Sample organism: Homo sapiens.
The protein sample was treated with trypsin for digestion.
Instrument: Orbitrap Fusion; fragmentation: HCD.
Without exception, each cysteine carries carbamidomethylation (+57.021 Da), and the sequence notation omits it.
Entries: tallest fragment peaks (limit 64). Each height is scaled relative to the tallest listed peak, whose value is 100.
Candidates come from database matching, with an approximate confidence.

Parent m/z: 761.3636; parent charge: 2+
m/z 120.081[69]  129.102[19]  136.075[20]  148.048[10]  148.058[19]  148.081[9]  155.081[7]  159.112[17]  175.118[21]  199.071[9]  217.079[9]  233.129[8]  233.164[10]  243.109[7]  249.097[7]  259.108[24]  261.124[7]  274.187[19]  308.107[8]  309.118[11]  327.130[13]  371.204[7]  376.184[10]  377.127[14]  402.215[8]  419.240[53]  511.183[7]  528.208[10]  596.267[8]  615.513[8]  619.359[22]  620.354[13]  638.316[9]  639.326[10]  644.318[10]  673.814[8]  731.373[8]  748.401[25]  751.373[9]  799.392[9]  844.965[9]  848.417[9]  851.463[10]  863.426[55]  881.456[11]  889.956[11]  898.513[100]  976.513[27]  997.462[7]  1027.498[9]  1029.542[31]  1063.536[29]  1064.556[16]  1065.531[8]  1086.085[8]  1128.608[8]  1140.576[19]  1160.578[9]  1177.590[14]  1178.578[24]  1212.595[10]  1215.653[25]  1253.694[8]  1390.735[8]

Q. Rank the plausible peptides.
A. ESQNSLDESLPFR, 99%

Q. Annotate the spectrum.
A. 175.118: y1, 419.240: y3, 619.359: y5, 748.401: y6, 863.426: y7, 976.513: y8, 1063.536: y9, 1177.590: y10, 217.079: b2, 402.215: y3-NH3, 731.373: y6-NH3, 1160.578: y10-NH3, 644.318: y11-H2O++, 199.071: b2-H2O, 327.130: b3-H2O, 528.208: b5-H2O, 120.081: imm F

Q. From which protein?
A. Putative RNA polymerase II subunit B1 CTD phosphatase RPAP2 (RPAP2, Q8IXW5), residues 425 to 437.

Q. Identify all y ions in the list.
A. y1, y3, y5, y6, y7, y8, y9 and y10.

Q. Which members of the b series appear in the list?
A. b2.